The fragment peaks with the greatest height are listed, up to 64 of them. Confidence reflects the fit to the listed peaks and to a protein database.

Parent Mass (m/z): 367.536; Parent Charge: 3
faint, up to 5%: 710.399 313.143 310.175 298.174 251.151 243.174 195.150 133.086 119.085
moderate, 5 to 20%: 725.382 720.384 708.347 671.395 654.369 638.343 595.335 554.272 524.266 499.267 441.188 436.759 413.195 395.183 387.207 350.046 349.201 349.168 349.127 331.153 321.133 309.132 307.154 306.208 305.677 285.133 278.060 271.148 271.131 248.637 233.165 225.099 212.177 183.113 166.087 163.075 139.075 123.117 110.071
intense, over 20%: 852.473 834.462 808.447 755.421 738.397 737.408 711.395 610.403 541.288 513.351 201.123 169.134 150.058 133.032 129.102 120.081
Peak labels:
| m/z | ion |
|---|---|
| 110.071 | imm(H) |
| 120.081 | b2-H2O^2 |
| 150.058 | y1 |
| 251.151 | internal-HL |
| 271.148 | b4^2 |
| 285.133 | internal-FH |
| 298.174 | internal-TPV |
| 387.207 | b3-NH3 |
| 413.195 | internal-QFH |
| 499.267 | internal-FHLT |
| 524.266 | b4-NH3 |
| 541.288 | b4 |
| 654.369 | b5 |
| 737.408 | b6-H2O |
| 738.397 | b6-NH3 |
| 755.421 | b6 |
| 834.462 | b7-H2O |
| 852.473 | b7 |
Sequence: KQFHLTPVM, 0.99
Chemical formula: C51H81N13O12S
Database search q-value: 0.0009
Organism: Homo sapiens
Measured neutral mass: 1099.586 Da

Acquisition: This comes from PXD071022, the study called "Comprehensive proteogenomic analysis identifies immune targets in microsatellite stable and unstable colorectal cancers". Origin (species): Homo sapiens. Experimental condition: material: primary tumor tissue (colon); clinical group: colorectal adenocarcinoma; extract: HLA class I peptides (W6/32 immunoprecipitation). Proteolytic digestion was not part of the sample preparation. Instrument used: Orbitrap Ascend.